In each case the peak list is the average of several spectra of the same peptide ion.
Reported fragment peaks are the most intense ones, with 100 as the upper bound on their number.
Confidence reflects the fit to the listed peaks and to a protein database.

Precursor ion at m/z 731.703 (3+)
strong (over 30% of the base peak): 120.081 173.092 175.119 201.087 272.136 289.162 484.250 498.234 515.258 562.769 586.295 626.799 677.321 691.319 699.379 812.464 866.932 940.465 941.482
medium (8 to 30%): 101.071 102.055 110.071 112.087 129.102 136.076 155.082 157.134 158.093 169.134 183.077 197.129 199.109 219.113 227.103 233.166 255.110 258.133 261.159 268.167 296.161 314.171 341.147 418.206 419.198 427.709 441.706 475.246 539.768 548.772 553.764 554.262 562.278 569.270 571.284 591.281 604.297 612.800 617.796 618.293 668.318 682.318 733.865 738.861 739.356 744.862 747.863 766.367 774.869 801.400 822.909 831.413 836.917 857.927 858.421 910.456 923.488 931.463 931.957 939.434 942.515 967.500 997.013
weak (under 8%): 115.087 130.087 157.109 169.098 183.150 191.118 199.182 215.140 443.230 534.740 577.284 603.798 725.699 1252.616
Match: EAIFALAQIEQELIAPENR with a potassium ion in place of a proton (+37.956 Da) (unlocalised)
Match probability: 0.99
Protein match: D-tagatose-1,6-bisphosphate aldolase subunit GatZ (gatZ, P0C8J8); Protein positions: 290-308
Assignments: 175.119: y_1, 289.162: y_2, 418.206: y_3, 515.258: y_4, 258.133: y_4 2+, 586.295: y_5, 699.379: y_6, 812.464: y_7, 739.356: y_12 2+, 774.869: y_13 2+, 831.413: y_14 2+, 866.932: y_15 2+, 940.465: y_16 2+, 997.013: y_17 2+, 201.087: b_2, 314.171: b_3, 157.109: y_1-H2O, 158.093: y_1-NH3, 272.136: y_2-NH3, 498.234: y_4-NH3, 569.270: y_5-NH3, 923.488: y_8-H2O, 766.367: y_13-NH3 2+, 822.909: y_14-NH3 2+, 857.927: y_15-H2O 2+, 858.421: y_15-NH3 2+, 931.463: y_16-H2O 2+, 931.957: y_16-NH3 2+, 183.077: b_2-H2O, 296.161: b_3-H2O, 443.230: b_4-H2O, 102.055: a_1, 173.092: a_2, 725.699: precursor-H2O 3+, 169.098: internal AP, 191.118: internal FA-CO, 199.109: internal PE-CO, 219.113: internal FA, 227.103: internal PE, 233.166: internal IF-CO, 261.159: internal IF, 341.147: internal PEN, 101.071: Q immonium, 112.087: R-NH3 immonium, 120.081: F immonium

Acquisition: The sample originates from Escherichia coli. Precursors were fragmented using HCD.